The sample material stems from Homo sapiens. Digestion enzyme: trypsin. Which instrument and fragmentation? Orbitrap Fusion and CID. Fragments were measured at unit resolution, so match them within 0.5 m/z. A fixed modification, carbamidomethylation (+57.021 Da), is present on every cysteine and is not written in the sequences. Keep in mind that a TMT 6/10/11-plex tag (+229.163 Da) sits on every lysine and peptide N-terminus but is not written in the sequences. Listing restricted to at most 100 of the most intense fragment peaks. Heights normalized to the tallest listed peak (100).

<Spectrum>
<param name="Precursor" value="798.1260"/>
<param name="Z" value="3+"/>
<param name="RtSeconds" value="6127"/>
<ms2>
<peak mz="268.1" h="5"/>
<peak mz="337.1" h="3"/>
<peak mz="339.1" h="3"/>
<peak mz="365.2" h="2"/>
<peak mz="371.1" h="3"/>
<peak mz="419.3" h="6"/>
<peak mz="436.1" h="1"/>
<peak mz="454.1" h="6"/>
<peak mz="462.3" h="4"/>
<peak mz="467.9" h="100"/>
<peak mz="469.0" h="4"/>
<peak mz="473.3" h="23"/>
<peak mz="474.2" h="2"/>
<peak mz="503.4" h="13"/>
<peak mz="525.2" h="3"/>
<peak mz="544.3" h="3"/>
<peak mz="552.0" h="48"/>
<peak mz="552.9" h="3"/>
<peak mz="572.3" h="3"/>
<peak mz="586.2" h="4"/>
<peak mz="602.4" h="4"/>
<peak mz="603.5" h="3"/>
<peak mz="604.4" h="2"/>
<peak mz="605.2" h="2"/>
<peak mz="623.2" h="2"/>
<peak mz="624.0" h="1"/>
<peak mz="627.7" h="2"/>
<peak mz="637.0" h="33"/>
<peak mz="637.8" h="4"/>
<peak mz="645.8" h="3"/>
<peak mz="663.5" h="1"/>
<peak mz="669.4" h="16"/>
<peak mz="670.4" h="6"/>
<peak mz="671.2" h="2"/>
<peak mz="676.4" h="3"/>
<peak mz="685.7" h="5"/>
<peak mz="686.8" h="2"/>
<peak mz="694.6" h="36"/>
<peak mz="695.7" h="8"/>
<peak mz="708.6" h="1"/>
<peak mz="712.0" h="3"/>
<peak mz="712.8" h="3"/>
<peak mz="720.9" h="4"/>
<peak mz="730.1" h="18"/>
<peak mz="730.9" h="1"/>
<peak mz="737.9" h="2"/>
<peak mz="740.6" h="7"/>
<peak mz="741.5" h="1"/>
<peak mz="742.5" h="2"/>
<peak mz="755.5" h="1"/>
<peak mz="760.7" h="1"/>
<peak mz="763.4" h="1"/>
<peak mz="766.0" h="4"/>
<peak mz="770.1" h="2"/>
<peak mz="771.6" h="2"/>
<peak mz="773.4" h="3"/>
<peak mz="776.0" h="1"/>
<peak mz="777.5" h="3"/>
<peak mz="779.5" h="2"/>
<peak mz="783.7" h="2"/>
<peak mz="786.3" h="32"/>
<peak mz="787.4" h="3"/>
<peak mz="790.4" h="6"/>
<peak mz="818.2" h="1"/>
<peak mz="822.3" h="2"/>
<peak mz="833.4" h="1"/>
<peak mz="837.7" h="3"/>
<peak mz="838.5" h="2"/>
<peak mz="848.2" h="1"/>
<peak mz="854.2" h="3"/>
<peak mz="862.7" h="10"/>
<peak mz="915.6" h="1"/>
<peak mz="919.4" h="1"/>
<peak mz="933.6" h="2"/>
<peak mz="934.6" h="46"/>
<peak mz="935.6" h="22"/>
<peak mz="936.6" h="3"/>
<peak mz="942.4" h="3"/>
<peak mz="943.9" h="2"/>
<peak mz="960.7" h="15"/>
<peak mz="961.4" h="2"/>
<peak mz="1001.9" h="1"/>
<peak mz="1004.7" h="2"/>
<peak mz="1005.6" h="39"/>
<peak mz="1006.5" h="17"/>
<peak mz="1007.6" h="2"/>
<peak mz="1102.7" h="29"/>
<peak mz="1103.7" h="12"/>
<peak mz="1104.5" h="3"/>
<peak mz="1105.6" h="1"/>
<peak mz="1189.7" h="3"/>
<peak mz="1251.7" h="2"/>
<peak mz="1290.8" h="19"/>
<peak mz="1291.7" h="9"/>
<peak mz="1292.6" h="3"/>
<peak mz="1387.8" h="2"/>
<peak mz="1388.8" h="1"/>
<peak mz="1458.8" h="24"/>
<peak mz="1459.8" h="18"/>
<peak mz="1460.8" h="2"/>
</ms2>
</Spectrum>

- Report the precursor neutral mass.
  (m/z − 1.00728) × 3 = 2391.356 Da.

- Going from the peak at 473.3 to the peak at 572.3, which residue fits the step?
  The gap equals 99.0 and corresponds to valine (V), which has a residue mass of 99.1.

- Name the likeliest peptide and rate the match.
  AEPAAPPAAPSTPAPPPAVPK, 99%

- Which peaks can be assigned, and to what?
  [(473.3, "y2"), (572.3, "y3"), (740.6, "y5"), (419.3, "y6^2+"), (934.6, "y7"), (1102.7, "y9"), (602.4, "y10^2+"), (862.7, "y16^2+"), (669.4, "b5"), (552.0, "b10^2+"), (1189.7, "b11"), (960.7, "b19^2+"), (467.9, "y7^2+ or b8^2+"), (503.4, "y8^2+ or b9^2+"), (637.0, "b12-H2O^2+ or y11-H2O^2+"), (694.6, "y12^2+ or b13^2+"), (730.1, "y13^2+ or b14^2+"), (1005.6, "b9 or y8"), (1290.8, "y11 or b12"), (1458.8, "y13 or b14"), (474.2, "y2 isotope"), (670.4, "b5 isotope"), (741.5, "y5 isotope"), (935.6, "y7 isotope"), (1103.7, "y9 isotope")]